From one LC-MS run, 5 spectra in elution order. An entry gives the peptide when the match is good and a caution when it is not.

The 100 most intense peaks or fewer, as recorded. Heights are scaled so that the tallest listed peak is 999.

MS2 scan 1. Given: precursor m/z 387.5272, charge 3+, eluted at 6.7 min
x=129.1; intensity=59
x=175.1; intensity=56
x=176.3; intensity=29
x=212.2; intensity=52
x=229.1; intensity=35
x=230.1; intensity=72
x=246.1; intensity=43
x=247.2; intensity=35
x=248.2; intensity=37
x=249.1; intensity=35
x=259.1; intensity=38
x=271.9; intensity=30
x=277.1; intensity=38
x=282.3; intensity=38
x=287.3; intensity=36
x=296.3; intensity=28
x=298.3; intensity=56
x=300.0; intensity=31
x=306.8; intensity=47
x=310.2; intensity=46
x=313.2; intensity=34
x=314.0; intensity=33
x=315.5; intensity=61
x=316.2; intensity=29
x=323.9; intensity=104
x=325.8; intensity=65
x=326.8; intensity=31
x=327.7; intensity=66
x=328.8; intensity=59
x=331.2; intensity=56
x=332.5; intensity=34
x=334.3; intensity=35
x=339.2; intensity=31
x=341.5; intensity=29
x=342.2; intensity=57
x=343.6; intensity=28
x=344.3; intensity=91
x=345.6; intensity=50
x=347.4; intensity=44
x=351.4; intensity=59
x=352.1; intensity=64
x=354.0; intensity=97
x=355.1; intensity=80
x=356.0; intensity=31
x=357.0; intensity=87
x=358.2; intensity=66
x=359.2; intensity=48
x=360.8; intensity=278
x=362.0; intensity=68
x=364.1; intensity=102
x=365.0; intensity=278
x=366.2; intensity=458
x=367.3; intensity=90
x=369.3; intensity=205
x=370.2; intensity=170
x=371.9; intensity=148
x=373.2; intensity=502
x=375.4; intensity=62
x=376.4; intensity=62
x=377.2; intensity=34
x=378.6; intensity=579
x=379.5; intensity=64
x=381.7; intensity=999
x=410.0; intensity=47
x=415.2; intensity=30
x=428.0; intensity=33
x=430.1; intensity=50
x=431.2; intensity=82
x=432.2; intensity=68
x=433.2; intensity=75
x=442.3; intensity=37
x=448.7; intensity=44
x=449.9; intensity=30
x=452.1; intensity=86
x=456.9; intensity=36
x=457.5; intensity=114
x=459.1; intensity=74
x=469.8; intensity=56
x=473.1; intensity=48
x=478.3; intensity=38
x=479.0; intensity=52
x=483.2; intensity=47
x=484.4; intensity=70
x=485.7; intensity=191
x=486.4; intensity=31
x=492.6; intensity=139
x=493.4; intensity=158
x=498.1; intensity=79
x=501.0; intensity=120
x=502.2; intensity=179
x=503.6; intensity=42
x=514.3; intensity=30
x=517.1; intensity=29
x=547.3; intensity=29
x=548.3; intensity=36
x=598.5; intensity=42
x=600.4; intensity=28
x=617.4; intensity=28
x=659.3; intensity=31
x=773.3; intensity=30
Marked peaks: nothing assigned
Best hit: unassigned

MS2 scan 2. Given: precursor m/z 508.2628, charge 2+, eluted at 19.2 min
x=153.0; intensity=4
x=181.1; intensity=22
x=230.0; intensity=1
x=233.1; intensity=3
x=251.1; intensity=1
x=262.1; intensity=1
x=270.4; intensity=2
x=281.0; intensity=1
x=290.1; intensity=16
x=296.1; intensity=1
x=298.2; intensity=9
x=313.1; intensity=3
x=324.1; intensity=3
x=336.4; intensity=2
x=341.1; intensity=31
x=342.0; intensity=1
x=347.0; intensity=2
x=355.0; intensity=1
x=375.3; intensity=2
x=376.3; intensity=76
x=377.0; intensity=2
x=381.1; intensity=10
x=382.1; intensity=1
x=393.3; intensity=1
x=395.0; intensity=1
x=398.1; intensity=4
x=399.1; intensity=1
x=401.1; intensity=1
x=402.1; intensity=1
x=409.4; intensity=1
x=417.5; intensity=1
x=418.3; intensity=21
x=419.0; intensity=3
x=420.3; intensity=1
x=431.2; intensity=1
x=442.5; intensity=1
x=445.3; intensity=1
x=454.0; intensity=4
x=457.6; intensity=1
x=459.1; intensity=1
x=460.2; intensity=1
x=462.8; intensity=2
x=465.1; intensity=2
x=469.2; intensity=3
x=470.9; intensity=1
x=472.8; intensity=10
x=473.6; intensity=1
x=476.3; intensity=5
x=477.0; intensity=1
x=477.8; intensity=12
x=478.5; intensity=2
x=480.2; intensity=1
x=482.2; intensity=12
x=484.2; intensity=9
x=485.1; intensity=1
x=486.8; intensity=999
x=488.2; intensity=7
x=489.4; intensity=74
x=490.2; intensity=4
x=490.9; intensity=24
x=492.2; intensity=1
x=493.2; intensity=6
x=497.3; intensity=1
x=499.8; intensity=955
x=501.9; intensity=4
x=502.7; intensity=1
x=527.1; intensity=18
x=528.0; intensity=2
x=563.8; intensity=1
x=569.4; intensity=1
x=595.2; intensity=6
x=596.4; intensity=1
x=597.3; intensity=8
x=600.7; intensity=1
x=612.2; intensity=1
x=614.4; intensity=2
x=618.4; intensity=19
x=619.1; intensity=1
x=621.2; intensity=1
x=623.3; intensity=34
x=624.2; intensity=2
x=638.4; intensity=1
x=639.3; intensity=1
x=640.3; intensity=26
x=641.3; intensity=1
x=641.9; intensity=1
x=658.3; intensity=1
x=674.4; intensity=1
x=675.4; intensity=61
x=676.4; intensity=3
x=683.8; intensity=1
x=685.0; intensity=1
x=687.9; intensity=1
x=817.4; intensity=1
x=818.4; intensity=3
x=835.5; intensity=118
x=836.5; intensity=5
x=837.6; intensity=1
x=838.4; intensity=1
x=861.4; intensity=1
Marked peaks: nothing assigned
Best hit: unidentified

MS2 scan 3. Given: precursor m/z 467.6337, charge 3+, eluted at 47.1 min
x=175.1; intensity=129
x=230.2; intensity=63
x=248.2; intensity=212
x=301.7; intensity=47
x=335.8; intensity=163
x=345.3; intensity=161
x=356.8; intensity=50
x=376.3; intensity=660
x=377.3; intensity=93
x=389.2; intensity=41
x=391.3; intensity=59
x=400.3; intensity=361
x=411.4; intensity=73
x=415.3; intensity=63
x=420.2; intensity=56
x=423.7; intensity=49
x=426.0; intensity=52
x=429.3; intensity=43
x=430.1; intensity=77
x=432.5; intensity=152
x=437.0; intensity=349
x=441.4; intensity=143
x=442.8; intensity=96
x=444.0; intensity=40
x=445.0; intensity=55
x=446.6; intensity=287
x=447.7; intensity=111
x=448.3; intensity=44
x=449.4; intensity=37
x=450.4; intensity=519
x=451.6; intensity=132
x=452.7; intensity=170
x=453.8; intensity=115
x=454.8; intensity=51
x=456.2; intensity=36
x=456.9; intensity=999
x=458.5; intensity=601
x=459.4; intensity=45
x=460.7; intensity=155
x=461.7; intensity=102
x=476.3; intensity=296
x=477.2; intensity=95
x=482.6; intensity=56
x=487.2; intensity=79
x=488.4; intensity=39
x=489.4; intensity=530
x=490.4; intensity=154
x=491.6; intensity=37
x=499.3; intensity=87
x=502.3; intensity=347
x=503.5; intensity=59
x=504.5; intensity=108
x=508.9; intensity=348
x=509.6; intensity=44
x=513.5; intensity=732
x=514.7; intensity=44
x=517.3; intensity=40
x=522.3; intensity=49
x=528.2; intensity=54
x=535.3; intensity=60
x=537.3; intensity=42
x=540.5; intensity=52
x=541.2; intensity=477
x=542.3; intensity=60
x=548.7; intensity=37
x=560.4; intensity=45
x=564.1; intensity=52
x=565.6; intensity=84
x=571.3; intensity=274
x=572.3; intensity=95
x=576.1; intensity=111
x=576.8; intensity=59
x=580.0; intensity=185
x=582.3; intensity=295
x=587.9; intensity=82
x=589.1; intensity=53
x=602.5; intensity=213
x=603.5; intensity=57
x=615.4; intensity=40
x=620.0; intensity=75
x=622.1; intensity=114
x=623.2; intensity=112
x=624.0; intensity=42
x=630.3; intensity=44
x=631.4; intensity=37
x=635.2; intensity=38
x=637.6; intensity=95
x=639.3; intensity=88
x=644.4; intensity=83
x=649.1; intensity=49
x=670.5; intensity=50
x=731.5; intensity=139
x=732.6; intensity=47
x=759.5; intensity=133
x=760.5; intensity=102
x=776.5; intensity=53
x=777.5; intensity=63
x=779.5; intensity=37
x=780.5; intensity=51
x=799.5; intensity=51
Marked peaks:
  335.8 b4^2
  376.3 y1
  377.3 y1 M+1
  400.3 b5^2
  456.9 b6^2
  489.4 y2
  490.4 y2 M+1
  504.5 b7-H2O^2
  513.5 b7^2
  602.5 y3
  603.5 y3 M+1
  670.5 b4
  731.5 y4
  732.6 y4 M+1
  799.5 b5
Best hit: [TMT6plex]-QIAQEIIK[TMT6plex]
ID confidence: strong, 85%
Formula: C58[13C]8H115N13[15N]2O17

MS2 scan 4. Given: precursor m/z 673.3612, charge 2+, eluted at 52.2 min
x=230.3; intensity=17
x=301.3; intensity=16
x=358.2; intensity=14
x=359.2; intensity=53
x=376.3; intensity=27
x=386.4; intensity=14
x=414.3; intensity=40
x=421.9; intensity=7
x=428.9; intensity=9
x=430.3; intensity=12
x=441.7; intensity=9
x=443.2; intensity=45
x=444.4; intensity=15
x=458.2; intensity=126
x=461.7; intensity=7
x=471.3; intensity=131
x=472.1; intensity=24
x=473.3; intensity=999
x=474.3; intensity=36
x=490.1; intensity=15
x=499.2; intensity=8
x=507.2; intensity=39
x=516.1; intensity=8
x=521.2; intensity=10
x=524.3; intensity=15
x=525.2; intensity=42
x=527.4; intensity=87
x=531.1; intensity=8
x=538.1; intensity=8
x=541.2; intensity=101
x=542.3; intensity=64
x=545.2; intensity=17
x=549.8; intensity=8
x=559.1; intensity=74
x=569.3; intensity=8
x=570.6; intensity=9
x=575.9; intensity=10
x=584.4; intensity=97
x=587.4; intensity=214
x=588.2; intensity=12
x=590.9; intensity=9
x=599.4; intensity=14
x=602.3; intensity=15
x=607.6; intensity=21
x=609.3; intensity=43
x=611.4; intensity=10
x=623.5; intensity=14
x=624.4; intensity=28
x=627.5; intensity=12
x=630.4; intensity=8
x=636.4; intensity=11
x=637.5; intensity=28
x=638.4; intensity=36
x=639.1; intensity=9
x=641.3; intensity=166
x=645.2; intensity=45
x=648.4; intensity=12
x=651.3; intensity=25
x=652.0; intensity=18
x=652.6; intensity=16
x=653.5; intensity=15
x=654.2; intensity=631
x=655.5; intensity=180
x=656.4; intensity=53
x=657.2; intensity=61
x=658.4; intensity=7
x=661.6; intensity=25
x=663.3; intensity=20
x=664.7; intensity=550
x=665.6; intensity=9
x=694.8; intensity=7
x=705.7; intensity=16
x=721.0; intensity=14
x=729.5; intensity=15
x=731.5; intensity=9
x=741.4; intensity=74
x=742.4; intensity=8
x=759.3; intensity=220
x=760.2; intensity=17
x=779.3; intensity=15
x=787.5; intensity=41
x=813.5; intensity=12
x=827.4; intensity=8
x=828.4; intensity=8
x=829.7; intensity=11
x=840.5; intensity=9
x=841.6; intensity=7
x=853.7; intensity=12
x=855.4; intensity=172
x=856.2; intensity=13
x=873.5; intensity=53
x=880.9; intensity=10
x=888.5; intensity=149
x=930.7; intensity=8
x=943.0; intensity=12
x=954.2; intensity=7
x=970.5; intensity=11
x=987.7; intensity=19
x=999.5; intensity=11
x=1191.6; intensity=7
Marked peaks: nothing assigned
Best hit: unknown

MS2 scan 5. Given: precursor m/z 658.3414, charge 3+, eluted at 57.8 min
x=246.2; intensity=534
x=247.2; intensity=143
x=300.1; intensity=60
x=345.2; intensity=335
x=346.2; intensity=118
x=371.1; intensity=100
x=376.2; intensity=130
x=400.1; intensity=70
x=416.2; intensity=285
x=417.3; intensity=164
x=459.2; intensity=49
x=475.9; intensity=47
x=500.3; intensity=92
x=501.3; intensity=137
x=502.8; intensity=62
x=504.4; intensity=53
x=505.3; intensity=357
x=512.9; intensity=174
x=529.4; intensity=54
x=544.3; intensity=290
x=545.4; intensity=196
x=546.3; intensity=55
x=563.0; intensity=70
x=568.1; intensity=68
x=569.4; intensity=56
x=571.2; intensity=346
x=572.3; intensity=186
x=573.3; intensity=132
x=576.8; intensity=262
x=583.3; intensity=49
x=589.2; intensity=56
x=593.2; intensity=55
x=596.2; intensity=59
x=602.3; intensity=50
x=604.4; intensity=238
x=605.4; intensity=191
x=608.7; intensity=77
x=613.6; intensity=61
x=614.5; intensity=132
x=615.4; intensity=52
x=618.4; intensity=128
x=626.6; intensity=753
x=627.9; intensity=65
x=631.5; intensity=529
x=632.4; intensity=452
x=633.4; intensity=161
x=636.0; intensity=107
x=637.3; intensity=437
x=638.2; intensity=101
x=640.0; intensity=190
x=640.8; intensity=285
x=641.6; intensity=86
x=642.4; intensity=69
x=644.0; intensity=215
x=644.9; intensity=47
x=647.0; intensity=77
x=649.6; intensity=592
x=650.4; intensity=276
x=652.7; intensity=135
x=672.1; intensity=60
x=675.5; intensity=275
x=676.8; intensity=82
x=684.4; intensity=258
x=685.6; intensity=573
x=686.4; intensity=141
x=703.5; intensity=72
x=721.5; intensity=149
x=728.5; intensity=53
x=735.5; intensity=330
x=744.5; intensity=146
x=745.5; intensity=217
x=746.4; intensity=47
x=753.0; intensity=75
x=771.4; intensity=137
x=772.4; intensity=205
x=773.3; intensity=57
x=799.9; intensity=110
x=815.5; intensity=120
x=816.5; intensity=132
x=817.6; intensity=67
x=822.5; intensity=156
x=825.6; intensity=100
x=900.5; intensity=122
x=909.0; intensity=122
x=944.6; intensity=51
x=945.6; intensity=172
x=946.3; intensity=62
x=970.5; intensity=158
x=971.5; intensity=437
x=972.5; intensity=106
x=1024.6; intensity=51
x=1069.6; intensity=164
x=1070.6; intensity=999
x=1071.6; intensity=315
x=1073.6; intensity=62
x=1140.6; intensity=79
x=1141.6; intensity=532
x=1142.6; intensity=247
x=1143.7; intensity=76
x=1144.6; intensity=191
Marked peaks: nothing assigned
Best hit: unidentified

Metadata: Material from Homo sapiens was analysed. Experimental condition: fraction: 5. Enzymatic digestion was performed using trypsin. Mass spectrometer: Orbitrap Fusion Lumos. Fragmentation method: CID. Fragment tolerance: 0.5 m/z.